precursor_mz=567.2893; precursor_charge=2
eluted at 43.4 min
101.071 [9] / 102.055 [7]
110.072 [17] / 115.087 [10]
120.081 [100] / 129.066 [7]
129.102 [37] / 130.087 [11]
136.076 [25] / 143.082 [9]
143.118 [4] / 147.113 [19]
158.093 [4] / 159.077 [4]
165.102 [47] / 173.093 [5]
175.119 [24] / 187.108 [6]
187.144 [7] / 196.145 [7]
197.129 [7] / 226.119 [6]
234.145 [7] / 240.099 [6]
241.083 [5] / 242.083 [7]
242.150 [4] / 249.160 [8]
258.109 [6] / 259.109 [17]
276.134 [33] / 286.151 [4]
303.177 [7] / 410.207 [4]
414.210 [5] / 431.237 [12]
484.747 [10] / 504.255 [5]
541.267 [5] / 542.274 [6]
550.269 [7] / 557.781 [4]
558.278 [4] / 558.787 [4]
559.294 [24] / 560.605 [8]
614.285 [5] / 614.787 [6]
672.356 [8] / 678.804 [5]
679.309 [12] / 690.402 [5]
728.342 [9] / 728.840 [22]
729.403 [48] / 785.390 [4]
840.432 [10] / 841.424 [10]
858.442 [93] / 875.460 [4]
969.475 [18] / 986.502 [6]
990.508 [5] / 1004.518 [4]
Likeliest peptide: FQEGLQQQR
Estimated confidence: 0.99
Modified residues: none; Formula: C48H76N16O16; Bond coverage: 7 of 8; Measured neutral mass: 1132.564 Da
Labelled peaks:
m/z 101.071: imm(Q)
m/z 102.055: imm(E)
m/z 120.081: imm(F)
m/z 158.093: y_1-NH3
m/z 175.119: y_1
m/z 240.099: internal-QE-H2O
m/z 242.150: internal-LQ
m/z 258.109: internal-QE
m/z 259.109: b_2-NH3
m/z 276.134: b_2
m/z 286.151: y_2-NH3
m/z 303.177: y_2
m/z 414.210: y_3-NH3
m/z 431.237: y_3
m/z 484.747: y_8-H2O 2+
m/z 542.274: y_4-NH3
m/z 558.278: parent-H2O 2+
m/z 559.294: y_4
m/z 729.403: y_6
m/z 840.432: y_7-H2O
m/z 841.424: y_7-NH3
m/z 858.442: y_7
m/z 969.475: y_8-NH3
m/z 986.502: y_8

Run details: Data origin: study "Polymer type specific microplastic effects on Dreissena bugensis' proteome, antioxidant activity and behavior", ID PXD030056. Species of origin: Dreissena rostriformis bugensis. Conditions of this sample: material: digestive gland. Digestion enzyme: trypsin. Which instrument? Q Exactive HF-X.